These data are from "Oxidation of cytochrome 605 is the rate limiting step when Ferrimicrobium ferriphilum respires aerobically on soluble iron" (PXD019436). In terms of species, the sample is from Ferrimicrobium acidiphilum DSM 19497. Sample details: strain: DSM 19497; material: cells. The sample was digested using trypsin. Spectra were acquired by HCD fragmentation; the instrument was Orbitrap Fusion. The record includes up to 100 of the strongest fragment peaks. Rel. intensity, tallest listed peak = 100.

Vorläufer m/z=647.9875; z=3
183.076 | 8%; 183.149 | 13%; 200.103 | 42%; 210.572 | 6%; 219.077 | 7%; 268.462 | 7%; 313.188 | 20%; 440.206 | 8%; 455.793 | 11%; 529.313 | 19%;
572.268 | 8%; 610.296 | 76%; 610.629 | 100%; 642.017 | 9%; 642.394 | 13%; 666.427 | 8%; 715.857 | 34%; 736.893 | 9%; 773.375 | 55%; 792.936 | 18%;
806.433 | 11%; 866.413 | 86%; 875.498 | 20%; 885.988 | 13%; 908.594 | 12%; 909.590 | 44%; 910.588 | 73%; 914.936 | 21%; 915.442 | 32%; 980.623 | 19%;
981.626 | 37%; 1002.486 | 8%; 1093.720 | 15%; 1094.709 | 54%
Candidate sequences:
1. LPWDSLRPEQMSPTER | 0.90
Modifications: none
Elemental formula: C84H132N24O27S
Calculated mass: 1940.9414 Da
Precursor error: -0.4 ppm
Explained intensity: 46%
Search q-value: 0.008
From protein: p-aminobenzoate N-oxygenase AurF (FEAC_14740, A0A0D8FUP8)
Residues: 52-67
Taxon: Ferrimicrobium acidiphilum
Order not shown by the fragments: S5-R16
Assigned peaks:
ion	m/z
y12++	715.857
y13++	773.375
y14++	866.413
y15++	914.936
y15+++	610.296
y5-NH3	572.268
a2	183.149
y15+++ isotope	610.629
y15++ isotope	915.442